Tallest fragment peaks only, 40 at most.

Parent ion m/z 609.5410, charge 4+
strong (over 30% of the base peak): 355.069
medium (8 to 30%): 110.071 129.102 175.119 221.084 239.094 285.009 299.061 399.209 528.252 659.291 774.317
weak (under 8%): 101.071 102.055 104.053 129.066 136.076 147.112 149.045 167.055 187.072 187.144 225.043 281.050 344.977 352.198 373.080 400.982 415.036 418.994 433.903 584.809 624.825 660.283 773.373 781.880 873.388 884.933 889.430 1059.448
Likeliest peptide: KKLC(cam)FKENAEQGEVDMESHR
Est. probability: 0.90
Theoretical neutral mass: 2434.1369 Da
Precursor mass error: -0.8 ppm
Matched intensity: 36%
Bonds covered: 9 of 19
Protein: CD99 antigen (CD99, P14209)
Location: 151-170
Species: Homo sapiens
Observed mass: 2434.135 Da
Labelled peaks: 129.10 b2 2+; 110.07 H immonium; 774.32 y6; 528.25 y4; 659.29 y5; 399.21 y3; 175.12 y1; 102.06 E immonium; 873.39 y7; 101.07 Q immonium; 104.05 M immonium; 781.88 b13 2+; 624.83 b10 2+; 1059.45 y9; 773.37 b13-NH3 2+

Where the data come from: The sample under study is from Homo sapiens. Recorded for this sample: material: primary fibroblasts; treatment: interleukin 1-beta; extract: cytoplasmic fraction; method: Q Exactive, data-dependent, label-free. Digestion enzyme: trypsin. How were the ions fragmented? By HCD.